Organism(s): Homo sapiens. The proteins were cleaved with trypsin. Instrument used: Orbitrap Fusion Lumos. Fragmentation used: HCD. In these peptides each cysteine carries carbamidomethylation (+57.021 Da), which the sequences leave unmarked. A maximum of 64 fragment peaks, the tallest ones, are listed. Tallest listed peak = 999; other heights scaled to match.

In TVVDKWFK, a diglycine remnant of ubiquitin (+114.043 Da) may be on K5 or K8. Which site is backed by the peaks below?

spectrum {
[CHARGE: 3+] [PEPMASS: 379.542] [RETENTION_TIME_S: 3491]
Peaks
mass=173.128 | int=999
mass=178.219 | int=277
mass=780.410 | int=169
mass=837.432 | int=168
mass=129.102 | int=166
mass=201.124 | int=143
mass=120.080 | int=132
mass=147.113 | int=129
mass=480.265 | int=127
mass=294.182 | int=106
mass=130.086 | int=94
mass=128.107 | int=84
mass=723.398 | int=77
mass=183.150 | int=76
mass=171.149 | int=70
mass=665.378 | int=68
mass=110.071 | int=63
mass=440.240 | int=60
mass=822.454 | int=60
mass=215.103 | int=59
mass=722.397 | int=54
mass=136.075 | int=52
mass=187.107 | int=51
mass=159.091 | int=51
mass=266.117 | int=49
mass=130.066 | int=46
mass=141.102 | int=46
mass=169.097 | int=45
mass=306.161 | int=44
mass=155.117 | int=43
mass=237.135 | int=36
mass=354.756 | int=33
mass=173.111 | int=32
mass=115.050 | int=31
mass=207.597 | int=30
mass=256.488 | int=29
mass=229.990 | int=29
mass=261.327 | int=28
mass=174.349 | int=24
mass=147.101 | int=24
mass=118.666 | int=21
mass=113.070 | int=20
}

It is on K5, making the peptide TVVDK[+114.0429]WFK. The observation of y1 at 147.113, y2 at 294.182 and y3 at 480.265 is consistent with K5 and inconsistent with K8.

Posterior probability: 99%
Peak identities: y1 (147.11), y2 (294.18), y3 (480.27), y4 (722.40), y5 (837.43), b2 (201.12), y1-H2O (129.10), y1-NH3 (130.09), a2 (173.13), internal-VD-CO (187.11), internal-VD (215.10), Imm-F (120.08), Imm-W (159.09)